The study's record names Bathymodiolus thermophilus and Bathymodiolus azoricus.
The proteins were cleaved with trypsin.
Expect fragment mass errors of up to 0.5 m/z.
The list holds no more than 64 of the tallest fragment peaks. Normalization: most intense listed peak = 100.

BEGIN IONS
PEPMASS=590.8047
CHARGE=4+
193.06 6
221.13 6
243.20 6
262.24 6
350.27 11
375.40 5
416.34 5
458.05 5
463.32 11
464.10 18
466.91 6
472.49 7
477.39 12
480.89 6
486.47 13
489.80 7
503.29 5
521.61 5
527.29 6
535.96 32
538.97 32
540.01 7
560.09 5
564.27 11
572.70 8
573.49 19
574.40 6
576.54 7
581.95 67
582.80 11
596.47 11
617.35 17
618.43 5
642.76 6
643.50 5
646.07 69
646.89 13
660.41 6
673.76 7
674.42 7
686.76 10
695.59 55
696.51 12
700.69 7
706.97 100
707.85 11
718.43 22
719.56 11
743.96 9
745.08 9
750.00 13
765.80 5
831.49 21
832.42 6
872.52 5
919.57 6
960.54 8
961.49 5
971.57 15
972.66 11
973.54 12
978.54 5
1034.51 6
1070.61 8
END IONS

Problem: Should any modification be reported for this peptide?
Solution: No, none.

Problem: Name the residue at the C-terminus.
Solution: R, arginine.

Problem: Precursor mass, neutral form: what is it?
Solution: From (m/z − 1.00728) × 4 we get 2359.190 Da.

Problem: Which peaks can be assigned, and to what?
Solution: {"y4": 416.34, "y6 +ED": 660.41, "y9(2+) +GSK": 466.91, "y11(2+) +GS": 538.97, "y12(2+) +D": 596.47, "y13(2+) +V": 646.07, "y14(2+) +V": 695.59, "y14(3+)": 464.10, "y15(2+) +V": 745.08, "y21(3+)": 706.97, "y22(3+) +E": 750.00, "b2 +IE": 243.20, "b5 +VGK": 527.29, "b8 +DET": 872.52, "b9 +V": 971.57, "b9(2+)": 486.47, "b10 +V": 1070.61, "b10(2+)": 535.96, "b12(2+) +VD": 642.76, "b9 iso1": 972.66}

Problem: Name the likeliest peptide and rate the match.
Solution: IEVGKDETVVVDGSGSKEDIAGR
Probability correct: 0.99

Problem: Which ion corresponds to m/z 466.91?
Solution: The signal at m/z 466.91 is annotated y9(2+): the last 9 residues (GSKEDIAGR), charge 2+.

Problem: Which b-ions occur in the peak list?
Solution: b2, b5, b8, b9, b10 and b12.

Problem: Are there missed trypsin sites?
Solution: 2 found, after K5 and K17.